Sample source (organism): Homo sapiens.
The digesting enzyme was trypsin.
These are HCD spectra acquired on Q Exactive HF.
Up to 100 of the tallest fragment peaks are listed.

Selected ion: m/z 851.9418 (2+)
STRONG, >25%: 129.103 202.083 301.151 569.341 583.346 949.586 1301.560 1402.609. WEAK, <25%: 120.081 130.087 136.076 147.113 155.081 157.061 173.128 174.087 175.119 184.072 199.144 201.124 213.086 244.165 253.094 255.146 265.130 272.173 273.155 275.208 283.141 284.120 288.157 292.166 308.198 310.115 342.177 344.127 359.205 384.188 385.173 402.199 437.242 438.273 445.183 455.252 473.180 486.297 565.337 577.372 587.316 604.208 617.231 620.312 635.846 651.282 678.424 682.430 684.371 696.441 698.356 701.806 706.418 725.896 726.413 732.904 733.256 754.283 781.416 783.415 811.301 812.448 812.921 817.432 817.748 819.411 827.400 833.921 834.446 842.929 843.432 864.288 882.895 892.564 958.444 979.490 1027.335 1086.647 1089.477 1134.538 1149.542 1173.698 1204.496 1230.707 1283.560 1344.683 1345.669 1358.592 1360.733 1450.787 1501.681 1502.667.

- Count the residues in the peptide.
  The peptide is 16 residues long.

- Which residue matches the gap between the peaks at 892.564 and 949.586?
  The gap comes to 57.022. The residue that fits is glycine (G), residue mass 57.021.

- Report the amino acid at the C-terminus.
  Residue: arginine (R).

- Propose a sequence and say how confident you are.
  HDGYGSHGPLLPLPSR
Estimated confidence: high

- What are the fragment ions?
  Imm-Y at 136.076 | y1 at 175.119 | b2 at 253.094 | internal PLP at 308.198 | b3 at 310.115 | y3-NH3 at 342.177 | y3 at 359.205 | y8-NH3^2+ at 438.273 | a4 at 445.183 | b4 at 473.180 | y5 at 569.341 | b6 at 617.231 | y6 at 682.430 | y14^2+ at 725.896 | b7 at 754.283 | y15^2+ at 783.415 | prec-H2O^2+ at 842.929 | prec-NH3^2+ at 843.432 | y8 at 892.564 | y9 at 949.586 | y10 at 1086.647 | b11 at 1134.538 | y12 at 1230.707 | b13 at 1344.683 | y14 at 1450.787

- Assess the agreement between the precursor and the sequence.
  Since the calculated m/z is 851.9366, the error works out to +6.1 ppm.